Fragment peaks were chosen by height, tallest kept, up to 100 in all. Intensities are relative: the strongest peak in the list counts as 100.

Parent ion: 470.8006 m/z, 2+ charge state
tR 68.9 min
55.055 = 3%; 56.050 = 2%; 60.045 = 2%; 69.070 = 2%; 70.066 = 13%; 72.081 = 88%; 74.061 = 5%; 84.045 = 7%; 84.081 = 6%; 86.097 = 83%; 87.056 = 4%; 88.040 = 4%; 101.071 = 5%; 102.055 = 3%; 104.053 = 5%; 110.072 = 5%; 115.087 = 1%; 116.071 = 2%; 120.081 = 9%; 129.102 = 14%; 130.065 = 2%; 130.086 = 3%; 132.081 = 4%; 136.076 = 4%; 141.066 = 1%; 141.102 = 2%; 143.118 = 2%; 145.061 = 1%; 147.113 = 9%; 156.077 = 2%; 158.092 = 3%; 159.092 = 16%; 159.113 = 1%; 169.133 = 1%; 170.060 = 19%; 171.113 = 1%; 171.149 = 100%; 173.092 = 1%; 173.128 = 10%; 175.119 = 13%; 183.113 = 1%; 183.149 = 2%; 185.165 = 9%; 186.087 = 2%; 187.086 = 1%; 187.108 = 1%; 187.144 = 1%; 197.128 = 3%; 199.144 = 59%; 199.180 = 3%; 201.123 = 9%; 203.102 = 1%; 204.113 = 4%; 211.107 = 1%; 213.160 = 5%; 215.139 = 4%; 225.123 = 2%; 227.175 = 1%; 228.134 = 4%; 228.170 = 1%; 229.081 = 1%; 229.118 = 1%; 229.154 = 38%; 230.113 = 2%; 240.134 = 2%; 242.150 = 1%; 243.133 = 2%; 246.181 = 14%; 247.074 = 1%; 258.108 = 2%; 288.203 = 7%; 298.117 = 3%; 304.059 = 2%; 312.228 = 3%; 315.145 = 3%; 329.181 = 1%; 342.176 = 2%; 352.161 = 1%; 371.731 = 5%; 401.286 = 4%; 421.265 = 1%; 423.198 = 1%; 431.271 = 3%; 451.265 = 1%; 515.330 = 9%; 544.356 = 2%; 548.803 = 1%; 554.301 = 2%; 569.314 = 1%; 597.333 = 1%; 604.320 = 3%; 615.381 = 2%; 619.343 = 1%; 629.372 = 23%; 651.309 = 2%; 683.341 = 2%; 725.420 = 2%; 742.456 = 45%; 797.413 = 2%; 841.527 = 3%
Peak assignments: {"175.119": "y1 +R", "288.203": "y2 +L", "401.286": "y3 +I", "515.330": "y4 +N", "629.372": "y5 +N", "742.456": "y6 +L", "371.731": "y6 2+", "841.527": "y7 +V", "421.265": "y7 2+", "199.144": "b2 +VV", "312.228": "b3 +L", "158.092": "y1-NH3", "171.149": "a2", "185.165": "VL-CO internal", "199.180": "IL-CO internal", "213.160": "VL internal", "227.175": "IL internal", "228.134": "LN internal", "342.176": "LNN internal", "72.081": "Imm-V", "86.097": "Imm-L/I", "87.056": "Imm-N"}
Sequence: VVLNNILR 0.99
Formula: C42H77N13O11 | Calculated mass: 939.5866 Da | Precursor mass error: +0.1 ppm | Backbone bonds with an ion: 7 of 7 | Organism: Cryptococcus neoformans | Neutral mass: 939.587 Da

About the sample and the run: Biological source: Cryptococcus neoformans VNI. The proteins underwent trypsin digestion. Spectra were acquired on Q Exactive HF.